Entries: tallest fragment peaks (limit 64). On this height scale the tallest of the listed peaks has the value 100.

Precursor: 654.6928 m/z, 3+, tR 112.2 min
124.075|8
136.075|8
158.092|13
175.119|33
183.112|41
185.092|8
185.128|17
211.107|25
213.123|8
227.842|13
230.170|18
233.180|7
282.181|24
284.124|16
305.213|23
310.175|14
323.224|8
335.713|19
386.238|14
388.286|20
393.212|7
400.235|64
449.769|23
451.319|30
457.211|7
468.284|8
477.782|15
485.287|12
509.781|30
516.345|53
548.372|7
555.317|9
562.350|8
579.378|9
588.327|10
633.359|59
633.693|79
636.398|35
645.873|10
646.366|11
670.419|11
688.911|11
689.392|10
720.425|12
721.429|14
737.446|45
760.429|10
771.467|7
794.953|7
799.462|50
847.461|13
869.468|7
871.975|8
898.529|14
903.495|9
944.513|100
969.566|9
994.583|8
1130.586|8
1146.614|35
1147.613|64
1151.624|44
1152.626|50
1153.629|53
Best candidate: [Acetyl]-PSVMEK[TMTpro]PSAGSGILSR [very likely]
Modified residues: acetylation on the N-terminus and a TMTpro tag on K6; Chemical formula: C78[13C]7H145N21[15N]2O27S; Calculated monoisotopic mass: 1961.0577 Da; Error: -0.6 ppm; Cleavages seen: 7 of 15; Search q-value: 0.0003; Species: Homo sapiens; Residues the ladder does not order: P1-M4, G10-S15
Peak assignments: 158.092 [y1-NH3] | 175.119 [y1] | 305.213 [intact tag] | 457.211 [b4] | 509.781 [b6^2+] | 688.911 [y11^2+] | 689.392 [y7] | 760.429 [y8] | 847.461 [y9] | 903.495 [y15-NH3^2+] | 944.513 [y10]

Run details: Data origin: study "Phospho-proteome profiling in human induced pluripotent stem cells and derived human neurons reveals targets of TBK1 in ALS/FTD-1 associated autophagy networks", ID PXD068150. Sample organism: Homo sapiens. Experimental condition: method: TMTpro 18-plex, Orbitrap HCD MS2. Cleavage enzyme: trypsin. Fragmentation type: HCD.